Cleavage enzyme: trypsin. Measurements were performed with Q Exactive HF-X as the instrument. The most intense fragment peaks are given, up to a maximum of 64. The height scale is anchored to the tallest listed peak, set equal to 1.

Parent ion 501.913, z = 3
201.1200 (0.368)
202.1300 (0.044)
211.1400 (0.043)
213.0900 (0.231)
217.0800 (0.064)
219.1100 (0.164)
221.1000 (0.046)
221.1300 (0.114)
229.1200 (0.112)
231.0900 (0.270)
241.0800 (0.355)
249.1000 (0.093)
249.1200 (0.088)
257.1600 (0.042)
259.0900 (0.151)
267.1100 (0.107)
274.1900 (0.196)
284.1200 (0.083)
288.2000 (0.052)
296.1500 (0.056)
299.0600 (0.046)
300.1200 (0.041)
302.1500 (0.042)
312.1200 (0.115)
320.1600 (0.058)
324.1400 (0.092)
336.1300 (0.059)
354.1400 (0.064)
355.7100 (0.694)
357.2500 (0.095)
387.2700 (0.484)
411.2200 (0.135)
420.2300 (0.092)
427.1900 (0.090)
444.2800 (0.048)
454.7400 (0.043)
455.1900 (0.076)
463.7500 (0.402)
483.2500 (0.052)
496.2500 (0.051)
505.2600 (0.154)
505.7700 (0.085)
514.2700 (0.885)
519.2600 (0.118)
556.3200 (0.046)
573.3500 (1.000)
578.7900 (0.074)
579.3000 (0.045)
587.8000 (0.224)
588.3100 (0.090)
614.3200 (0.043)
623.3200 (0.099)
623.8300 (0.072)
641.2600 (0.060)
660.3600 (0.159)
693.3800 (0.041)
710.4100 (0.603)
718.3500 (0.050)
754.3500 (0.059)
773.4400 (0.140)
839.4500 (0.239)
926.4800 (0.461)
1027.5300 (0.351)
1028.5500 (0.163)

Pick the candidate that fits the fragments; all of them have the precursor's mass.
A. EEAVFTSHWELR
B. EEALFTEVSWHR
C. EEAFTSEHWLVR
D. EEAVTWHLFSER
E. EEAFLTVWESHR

C

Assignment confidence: 99%
Assignments: 274.1900 y2+ +VR, 387.2700 y3+ +L, 573.3500 y4+ +W, 710.4100 y5+ +H, 355.7100 y5++, 839.4500 y6+ +E, 420.2300 y6++, 926.4800 y7+ +S, 463.7500 y7++, 1027.5300 y8+ +T, 514.2700 y8++, 587.8000 y9++ +F, 623.3200 y10++ +A, 259.0900 b2+ +EE, 257.1600 y2-NH3+, 556.3200 y4-NH3+, 693.3800 y5-NH3+, 411.2200 y6-H2O++, 454.7400 y7-H2O++, 505.2600 y8-H2O++, 578.7900 y9-H2O++, 614.3200 y10-H2O++, 241.0800 b2-H2O+, 312.1200 b3-H2O+, 217.0800 SE internal, 249.1000 EH-H2O internal, 267.1100 EH internal, 302.1500 AFT-H2O internal, 320.1600 AFT internal, 336.1300 SEH-H2O internal, 354.1400 SEH internal, 455.1900 TSEH internal